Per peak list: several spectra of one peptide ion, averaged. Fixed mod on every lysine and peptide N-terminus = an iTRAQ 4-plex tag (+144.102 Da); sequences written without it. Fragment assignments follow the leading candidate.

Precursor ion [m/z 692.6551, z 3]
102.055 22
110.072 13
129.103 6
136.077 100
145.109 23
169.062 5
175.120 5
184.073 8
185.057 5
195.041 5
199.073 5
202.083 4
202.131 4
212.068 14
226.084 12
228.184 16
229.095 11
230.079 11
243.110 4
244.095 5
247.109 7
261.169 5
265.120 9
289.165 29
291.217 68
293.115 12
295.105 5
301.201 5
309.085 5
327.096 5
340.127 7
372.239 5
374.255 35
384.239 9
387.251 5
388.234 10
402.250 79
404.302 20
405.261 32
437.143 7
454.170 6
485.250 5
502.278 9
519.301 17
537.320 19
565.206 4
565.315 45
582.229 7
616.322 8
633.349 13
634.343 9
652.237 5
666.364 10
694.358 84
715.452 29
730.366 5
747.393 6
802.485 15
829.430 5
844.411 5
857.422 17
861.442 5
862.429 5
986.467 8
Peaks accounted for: 291.217 is y1 +K, 405.261 is y2 +N, 519.301 is y3 +N, 633.349 is y4 +N, 747.393 is y5 +N, 861.442 is y6 +N, 202.131 is b1 +G, 289.165 is b2 +S, 402.250 is b3 +I, 565.315 is b4 +Y, 694.358 is b5 +E, 857.422 is b6 +Y, 986.467 is b7 +E, 387.251 is y2-H2O, 388.234 is y2-NH3, 502.278 is y3-NH3, 616.322 is y4-NH3, 730.366 is y5-NH3, 844.411 is y6-NH3, 384.239 is b3-H2O, 261.169 is a2, 374.255 is a3, 537.320 is a4, 666.364 is a5, 829.430 is a6, 202.083 is int(ND-CO), 226.084 is int(EN-H2O), 229.095 is int(NN), 230.079 is int(ND), 244.095 is int(EN), 265.120 is int(YE-CO), 293.115 is int(YE), 102.055 is imm E, 136.077 is imm Y, 145.109 is whole tag, 634.343 is y4 iso1
Possible sequences:
  GSIYEYENDNNNNNK: 99%
Chemical formula: C81[13C]6H130N24[15N]2O33 | Share of listed intensity explained: 77% | Bonds covered: 13 of 14 | Residues the ladder does not order: N8-D9

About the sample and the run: The sample analysed here came from Plasmodium falciparum. Acquired with HCD fragmentation.